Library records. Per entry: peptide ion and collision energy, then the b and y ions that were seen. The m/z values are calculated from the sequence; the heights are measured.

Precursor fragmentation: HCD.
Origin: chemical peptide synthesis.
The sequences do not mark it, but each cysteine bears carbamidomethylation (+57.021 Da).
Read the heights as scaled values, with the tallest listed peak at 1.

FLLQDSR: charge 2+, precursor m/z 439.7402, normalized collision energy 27
175.119 = 0.010 <y1>
261.160 = 0.300 <b2>
262.151 = 0.230 <y2>
309.664 = 0.070 <y5²⁺>
366.206 = 0.020 <y6²⁺>
374.244 = 0.010 <b3>
377.178 = 0.090 <y3>
505.237 = 0.300 <y4>
618.321 = 1.000 <y5>
731.405 = 0.150 <y6>

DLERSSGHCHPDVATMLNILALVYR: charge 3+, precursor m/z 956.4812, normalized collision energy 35
175.119 = 0.194 <y1>
229.118 = 0.045 <b2>
338.182 = 0.090 <y2>
437.251 = 0.075 <y3>
441.707 = 0.104 <b8²⁺>
514.262 = 0.045 <b4>
521.722 = 0.239 <b9²⁺>
550.335 = 0.090 <y4>
590.252 = 0.492 <b10²⁺>
601.294 = 0.015 <b5>
621.372 = 0.179 <y5>
638.778 = 0.119 <b11²⁺>
696.292 = 1.000 <b12²⁺>
734.456 = 0.284 <y6>
745.348 = 0.090 <b7>
745.826 = 0.343 <b13²⁺>
781.344 = 0.343 <b14²⁺>
831.868 = 0.134 <b15²⁺>
844.974 = 0.045 <y15²⁺>
847.540 = 0.149 <y7>
882.406 = 0.269 <b8>
897.388 = 0.134 <b16²⁺>
913.503 = 0.060 <y16²⁺>
953.930 = 0.104 <b17²⁺>
961.583 = 0.343 <y8>
993.519 = 0.015 <y17²⁺>
1010.952 = 0.179 <b18²⁺>
1042.437 = 0.269 <b9>
1067.494 = 0.075 <b19²⁺>
1074.667 = 0.239 <y9>
1124.036 = 0.030 <b20²⁺>
1159.554 = 0.045 <b21²⁺>
1179.496 = 0.284 <b10>
1205.708 = 0.149 <y10>
1306.755 = 0.164 <y11>
1377.792 = 0.119 <y12>
1476.861 = 0.030 <y13>

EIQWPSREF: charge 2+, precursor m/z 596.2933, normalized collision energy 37
166.086 = 0.030 <y1>
243.134 = 0.040 <b2>
318.161 = 0.070 <y5²⁺>
371.193 = 0.060 <b3>
451.230 = 0.030 <y3>
538.262 = 0.090 <y4>
557.272 = 0.010 <b4>
635.315 = 1.000 <y5>
821.394 = 0.330 <y6>
949.453 = 0.140 <y7>

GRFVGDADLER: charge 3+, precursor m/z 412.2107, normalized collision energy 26
175.119 = 0.160 <y1>
209.126 = 0.080 <y3²⁺>
214.130 = 0.060 <b2>
259.148 = 0.020 <b5²⁺>
266.640 = 0.040 <y4²⁺>
302.158 = 0.050 <y5²⁺>
304.162 = 0.470 <y2>
316.661 = 0.050 <b6²⁺>
352.180 = 0.070 <b7²⁺>
361.198 = 0.140 <b3>
409.693 = 0.020 <b8²⁺>
417.246 = 0.860 <y3>
460.267 = 0.270 <b4>
517.288 = 0.270 <b5>
532.273 = 1.000 <y4>
603.310 = 0.310 <y5>
632.315 = 0.840 <b6>
703.352 = 0.180 <b7>
718.337 = 0.100 <y6>
775.358 = 0.110 <y7>
818.379 = 0.210 <b8>

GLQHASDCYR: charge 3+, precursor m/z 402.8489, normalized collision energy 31
171.113 = 0.160 <b2>
175.119 = 0.240 <y1>
249.610 = 0.030 <y3²⁺>
338.182 = 0.240 <y2>
436.230 = 0.020 <b4>
454.688 = 0.290 <y7²⁺>
498.213 = 0.560 <y3>
507.267 = 0.030 <b5>
518.717 = 0.030 <y8²⁺>
594.299 = 0.020 <b6>
613.240 = 0.290 <y4>
700.272 = 0.580 <y5>
709.326 = 0.020 <b7>
771.309 = 1.000 <y6>
908.368 = 0.030 <y7>

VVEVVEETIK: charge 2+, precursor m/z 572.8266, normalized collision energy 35
147.113 = 0.130 <y1>
199.144 = 0.900 <b2>
260.197 = 0.110 <y2>
328.187 = 0.450 <b3>
359.703 = 0.030 <y6²⁺>
361.245 = 0.260 <y3>
427.255 = 0.040 <b4>
490.287 = 0.240 <y4>
619.330 = 0.440 <y5>
718.398 = 0.600 <y6>
817.467 = 0.430 <y7>
946.509 = 1.000 <y8>
1045.578 = 0.110 <y9>

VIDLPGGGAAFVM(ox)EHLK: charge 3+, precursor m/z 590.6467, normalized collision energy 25
147.113 = 0.010 <y1>
213.160 = 0.120 <b2>
328.187 = 0.240 <b3>
441.271 = 0.030 <b4>
616.808 = 0.020 <y12²⁺>
665.335 = 1.000 <y13²⁺>
673.334 = 0.020 <y5>
721.877 = 0.080 <y14²⁺>
772.402 = 0.030 <y6>
779.390 = 0.210 <y15²⁺>
835.932 = 0.030 <y16²⁺>
919.471 = 0.030 <y7>
990.508 = 0.020 <y8>
1232.609 = 0.010 <y12>

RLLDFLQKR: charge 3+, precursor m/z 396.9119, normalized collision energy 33
175.119 = 0.230 <y1>
270.192 = 0.110 <b2>
272.682 = 0.060 <y4²⁺>
303.214 = 0.190 <y2>
346.216 = 0.120 <y5²⁺>
383.277 = 0.120 <b3>
431.272 = 0.650 <y3>
498.303 = 1.000 <b4>
544.357 = 0.220 <y4>
645.372 = 0.280 <b5>
691.425 = 0.030 <y5>
758.456 = 0.030 <b6>
806.452 = 0.020 <y6>

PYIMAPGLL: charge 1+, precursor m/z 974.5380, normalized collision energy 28
245.186 = 0.040 <y2>
261.123 = 0.510 <b2>
302.207 = 0.020 <y3>
374.207 = 0.670 <b3>
399.260 = 1.000 <y4>
470.297 = 0.310 <y5>
505.248 = 0.430 <b4>
576.285 = 0.790 <b5>
601.338 = 0.040 <y6>
673.338 = 0.080 <b6>
714.422 = 0.010 <y7>
730.359 = 0.090 <b7>
843.443 = 0.160 <b8>

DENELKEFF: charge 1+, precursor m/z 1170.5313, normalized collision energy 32
166.086 = 0.040 <y1>
245.077 = 0.280 <b2>
313.155 = 0.060 <y2>
359.120 = 0.470 <b3>
488.162 = 1.000 <b4>
570.292 = 0.290 <y4>
601.246 = 0.170 <b5>
683.376 = 0.050 <y5>
729.341 = 0.030 <b6>
858.384 = 0.440 <b7>
1005.452 = 0.110 <b8>

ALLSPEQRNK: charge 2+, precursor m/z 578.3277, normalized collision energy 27
147.113 = 0.030 <y1>
185.128 = 0.450 <b2>
261.156 = 0.020 <y2>
298.213 = 0.290 <b3>
385.245 = 0.230 <b4>
386.209 = 0.340 <y6²⁺>
417.257 = 0.030 <y3>
429.725 = 0.570 <y7²⁺>
486.267 = 0.690 <y8²⁺>
542.809 = 0.160 <y9²⁺>
545.315 = 0.100 <y4>
611.340 = 0.020 <b6>
674.358 = 0.040 <y5>
771.411 = 1.000 <y6>
858.443 = 0.650 <y7>
895.500 = 0.020 <b8>
971.527 = 0.320 <y8>
1009.543 = 0.030 <b9>

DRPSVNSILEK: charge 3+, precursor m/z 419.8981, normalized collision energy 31
147.113 = 0.460 <y1>
272.135 = 0.260 <b2>
276.155 = 0.290 <y2>
389.239 = 0.680 <y3>
456.220 = 1.000 <b4>
502.324 = 0.200 <y4>
555.289 = 0.590 <b5>
556.291 = 0.090 <b10²⁺>
589.356 = 0.330 <y5>
669.331 = 0.180 <b6>
703.398 = 0.300 <y6>
756.363 = 0.190 <b7>

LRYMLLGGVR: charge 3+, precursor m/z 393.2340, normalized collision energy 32
166.108 = 0.030 <y3²⁺>
175.119 = 0.280 <y1>
217.132 = 0.040 <b3²⁺>
251.161 = 0.020 <y5²⁺>
270.192 = 0.090 <b2>
274.187 = 0.040 <y2>
331.209 = 0.100 <y3>
388.230 = 1.000 <y4>
433.256 = 0.150 <b3>
501.314 = 0.320 <y5>
564.296 = 0.420 <b4>
614.398 = 0.030 <y6>
677.380 = 0.390 <b5>

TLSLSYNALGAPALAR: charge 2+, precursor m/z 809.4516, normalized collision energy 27
175.119 = 0.050 <y1>
215.139 = 0.190 <b2>
246.156 = 0.070 <y2>
302.171 = 0.200 <b3>
359.240 = 0.030 <y3>
415.255 = 0.030 <b4>
430.277 = 0.010 <y4>
502.287 = 0.050 <b5>
527.330 = 0.560 <y5>
598.367 = 0.180 <y6>
602.328 = 0.010 <y12²⁺>
655.389 = 1.000 <y7>
658.870 = 0.020 <y13²⁺>
665.350 = 0.020 <b6>
768.473 = 0.560 <y8>
779.393 = 0.030 <b7>
839.510 = 0.360 <y9>
850.430 = 0.110 <b8>
953.553 = 0.520 <y10>
963.515 = 0.020 <b9>
1091.573 = 0.020 <b11>
1116.616 = 0.390 <y11>
1203.648 = 0.480 <y12>
1316.732 = 0.070 <y13>
1403.764 = 0.150 <y14>